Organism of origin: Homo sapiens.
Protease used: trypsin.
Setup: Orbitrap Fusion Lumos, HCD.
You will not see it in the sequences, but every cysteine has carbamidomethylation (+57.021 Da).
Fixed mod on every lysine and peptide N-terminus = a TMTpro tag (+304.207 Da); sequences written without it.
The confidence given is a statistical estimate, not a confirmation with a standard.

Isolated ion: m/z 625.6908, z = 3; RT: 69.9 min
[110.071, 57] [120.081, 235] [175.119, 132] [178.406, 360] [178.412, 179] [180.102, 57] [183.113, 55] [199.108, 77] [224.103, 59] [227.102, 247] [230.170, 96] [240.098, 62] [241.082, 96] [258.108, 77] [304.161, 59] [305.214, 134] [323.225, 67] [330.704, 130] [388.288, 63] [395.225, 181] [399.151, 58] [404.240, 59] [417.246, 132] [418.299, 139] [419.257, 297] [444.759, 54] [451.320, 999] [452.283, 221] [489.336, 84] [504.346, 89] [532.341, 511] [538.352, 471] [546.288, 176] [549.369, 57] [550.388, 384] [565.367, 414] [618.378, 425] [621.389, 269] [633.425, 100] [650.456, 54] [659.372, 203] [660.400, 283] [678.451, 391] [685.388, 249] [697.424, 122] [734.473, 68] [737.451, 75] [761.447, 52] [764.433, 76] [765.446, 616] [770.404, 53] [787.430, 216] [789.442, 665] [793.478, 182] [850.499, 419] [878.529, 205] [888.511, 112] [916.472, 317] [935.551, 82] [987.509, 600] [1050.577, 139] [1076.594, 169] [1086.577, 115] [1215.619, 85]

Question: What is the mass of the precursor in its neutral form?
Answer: By the relation M = (m/z − 1.00728) × 3, M is 1874.051 Da.

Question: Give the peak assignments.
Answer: {"451.320": "y1 +K", "550.388": "y2 +V", "697.424": "y3 +M[+15.9949]", "418.299": "b1 +L", "489.336": "b2 +A", "618.378": "b3 +E", "765.446": "b4 +F", "878.529": "b5 +L", "935.551": "b6 +G", "1050.577": "b7 +D", "633.425": "y3-CH4SO", "737.451": "a4", "120.081": "immonium F", "305.214": "tag ion"}

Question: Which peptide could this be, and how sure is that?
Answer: LAEFLGDQM[+15.9949]VK
Chance of being right: 99%

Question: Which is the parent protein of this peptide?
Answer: DNA polymerase epsilon catalytic subunit A (POLE, Q07864), residues 1060 to 1070.